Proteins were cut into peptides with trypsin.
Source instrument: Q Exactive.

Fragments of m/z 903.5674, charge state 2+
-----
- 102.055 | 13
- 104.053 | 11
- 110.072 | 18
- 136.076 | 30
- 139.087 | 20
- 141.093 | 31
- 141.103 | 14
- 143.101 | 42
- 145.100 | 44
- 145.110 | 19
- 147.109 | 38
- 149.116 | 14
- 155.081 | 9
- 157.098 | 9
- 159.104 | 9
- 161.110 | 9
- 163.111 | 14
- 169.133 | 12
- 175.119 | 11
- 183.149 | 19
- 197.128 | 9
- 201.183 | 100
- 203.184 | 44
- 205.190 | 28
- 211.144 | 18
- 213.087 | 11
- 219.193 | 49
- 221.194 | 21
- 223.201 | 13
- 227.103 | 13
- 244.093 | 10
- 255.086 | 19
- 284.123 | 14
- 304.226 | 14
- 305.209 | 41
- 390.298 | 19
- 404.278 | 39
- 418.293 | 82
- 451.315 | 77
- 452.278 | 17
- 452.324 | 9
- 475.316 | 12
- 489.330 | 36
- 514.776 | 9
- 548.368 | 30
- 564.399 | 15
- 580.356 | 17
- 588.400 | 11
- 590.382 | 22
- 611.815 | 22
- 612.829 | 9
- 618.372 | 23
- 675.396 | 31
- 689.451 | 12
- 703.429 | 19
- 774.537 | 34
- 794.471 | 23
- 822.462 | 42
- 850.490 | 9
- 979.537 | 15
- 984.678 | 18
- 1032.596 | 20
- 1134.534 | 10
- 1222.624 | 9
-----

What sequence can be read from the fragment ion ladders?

The precursor appears at m/z 903.5674 with charge 2+; its neutral mass is 1805.120 Da.

From a start of water plus a proton (19.018), the y ions read from the C-terminal end:
y1 451.315: +432.297 = K(+304.21)
y2 564.399: +113.084 = L/I
y4 774.537: +210.138 = maybe L/I + P; order not shown
y6 984.678: +210.141 = maybe L/I + P; order not shown
MH+ minus the last y ion: 821.45 = residues left unassigned

In the b series, reading runs from the N-terminus and begins at a proton (1.007):
b1 418.293: +417.286 = L/I with the terminal +304.21
b2 489.330: +71.037 = A
b3 618.372: +129.042 = E
b4 675.396: +57.024 = G
b5 822.462: +147.066 = F
b7 1032.596: +210.134 = maybe L/I + P; order not shown

Combined: (itraq8)-LAEGF[210.134][210.138]LK(itraq8). These steps give only the mass of each gap. Leu and Ile weigh the same, so both are written L.

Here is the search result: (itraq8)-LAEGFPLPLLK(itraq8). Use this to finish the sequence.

- PL: calculated 210.137, observed 210.134
- PL: calculated 210.137, observed 210.138
Total: 1805.128 Da calculated, 1805.120 Da from the precursor.

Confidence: 99%
Ion assignments: {"y1": 451.315, "y2": 564.399, "y4": 774.537, "y6": 984.678, "b1": 418.293, "b2": 489.330, "b3": 618.372, "b4": 675.396, "b5": 822.462, "b7": 1032.596, "a1": 390.298, "a3": 590.382, "a5": 794.471, "immonium E": 102.055, "tag ion": 305.209}